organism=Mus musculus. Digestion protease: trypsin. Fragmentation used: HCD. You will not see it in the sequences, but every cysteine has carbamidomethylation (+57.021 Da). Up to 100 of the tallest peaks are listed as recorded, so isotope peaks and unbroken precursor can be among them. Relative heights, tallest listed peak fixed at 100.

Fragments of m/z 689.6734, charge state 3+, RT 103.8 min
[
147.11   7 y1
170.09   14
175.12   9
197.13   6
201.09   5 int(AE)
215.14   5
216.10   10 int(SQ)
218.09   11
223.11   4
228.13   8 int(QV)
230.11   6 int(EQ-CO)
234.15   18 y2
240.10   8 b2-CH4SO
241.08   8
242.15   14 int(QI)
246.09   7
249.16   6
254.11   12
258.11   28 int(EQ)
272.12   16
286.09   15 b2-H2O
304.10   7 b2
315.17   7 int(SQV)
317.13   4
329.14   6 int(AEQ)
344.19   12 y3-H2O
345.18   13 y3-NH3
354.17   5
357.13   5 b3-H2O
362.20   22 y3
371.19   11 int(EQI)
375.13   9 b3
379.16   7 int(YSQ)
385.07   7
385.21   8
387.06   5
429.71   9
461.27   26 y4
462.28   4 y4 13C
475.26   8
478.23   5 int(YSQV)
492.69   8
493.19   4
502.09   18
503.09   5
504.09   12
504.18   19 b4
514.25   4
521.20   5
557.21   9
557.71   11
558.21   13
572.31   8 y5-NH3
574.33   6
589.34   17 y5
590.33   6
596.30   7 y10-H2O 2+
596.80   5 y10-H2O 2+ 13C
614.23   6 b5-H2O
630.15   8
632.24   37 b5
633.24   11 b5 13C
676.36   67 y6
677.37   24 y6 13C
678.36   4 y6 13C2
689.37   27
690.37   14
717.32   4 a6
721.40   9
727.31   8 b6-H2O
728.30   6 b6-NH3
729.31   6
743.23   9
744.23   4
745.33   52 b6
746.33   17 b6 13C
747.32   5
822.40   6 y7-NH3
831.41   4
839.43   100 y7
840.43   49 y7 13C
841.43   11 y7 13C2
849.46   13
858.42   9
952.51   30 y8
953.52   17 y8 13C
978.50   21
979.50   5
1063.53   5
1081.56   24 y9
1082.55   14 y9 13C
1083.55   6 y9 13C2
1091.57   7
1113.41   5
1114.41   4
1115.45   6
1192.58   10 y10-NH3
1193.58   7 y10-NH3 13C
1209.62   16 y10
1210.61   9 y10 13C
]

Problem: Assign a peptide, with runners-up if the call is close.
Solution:
  [Acetyl]-NM[Oxidation]AEQIIQEIYSQVQSK (strong)

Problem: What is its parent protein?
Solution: Transketolase (Tkt, P40142), residues 265 to 281.

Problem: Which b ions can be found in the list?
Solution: b2, b3, b4, b5 and b6.